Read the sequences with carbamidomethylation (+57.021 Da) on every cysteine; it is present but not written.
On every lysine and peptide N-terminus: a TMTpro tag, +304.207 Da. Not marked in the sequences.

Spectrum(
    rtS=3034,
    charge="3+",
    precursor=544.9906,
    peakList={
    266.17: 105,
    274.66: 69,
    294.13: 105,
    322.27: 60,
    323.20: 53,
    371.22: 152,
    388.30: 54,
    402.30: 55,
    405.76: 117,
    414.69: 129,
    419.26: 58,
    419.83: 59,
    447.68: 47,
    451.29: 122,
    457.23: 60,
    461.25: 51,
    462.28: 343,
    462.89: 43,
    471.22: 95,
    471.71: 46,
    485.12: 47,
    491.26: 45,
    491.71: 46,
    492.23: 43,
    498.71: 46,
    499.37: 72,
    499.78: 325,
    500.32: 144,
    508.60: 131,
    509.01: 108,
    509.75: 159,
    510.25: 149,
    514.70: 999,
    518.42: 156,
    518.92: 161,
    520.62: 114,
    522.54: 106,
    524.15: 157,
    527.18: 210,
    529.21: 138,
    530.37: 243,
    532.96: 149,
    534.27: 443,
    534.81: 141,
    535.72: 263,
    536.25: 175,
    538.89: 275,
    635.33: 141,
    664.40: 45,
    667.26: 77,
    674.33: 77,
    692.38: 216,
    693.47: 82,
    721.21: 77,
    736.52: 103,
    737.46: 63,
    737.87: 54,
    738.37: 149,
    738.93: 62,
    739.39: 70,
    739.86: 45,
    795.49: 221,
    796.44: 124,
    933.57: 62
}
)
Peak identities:
m/z 534.27: b8-H2O++
m/z 462.28: b6-H2O++
m/z 499.78: b7++
m/z 530.37: y2-H2O
m/z 692.38: y4
m/z 371.22: b4++
m/z 635.33: y3
m/z 414.69: b5++
m/z 451.29: y1
m/z 405.76: b5-H2O++
m/z 471.22: b6++
m/z 693.47: y4 isotope
m/z 674.33: y4-H2O
Best candidate: AHEVSLGSPK
P(correct): 0.99
Precursor error: +0.5 ppm; Share of listed intensity explained: 29%; Bond coverage: 5 of 9; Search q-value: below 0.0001; From protein: Secreted subtilisin-like protease (KY5_1732, A0A291Q4P7); Residues: 175-184; Protein's organism: Streptomyces formicae; Neutral mass: 1631.950 Da; Order not shown by the fragments: A1-V4, S8-P9

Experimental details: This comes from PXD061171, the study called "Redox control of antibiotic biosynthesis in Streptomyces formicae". The sample originates from Streptomyces formicae. Conditions of this sample: material: whole-cell biomass; medium: SFM agar; time: 5 days growth. Protease for the digest: trypsin. The instrument was Orbitrap Eclipse, and the fragmentation method was CID. The fragment scans are low resolution (about ±0.5 m/z).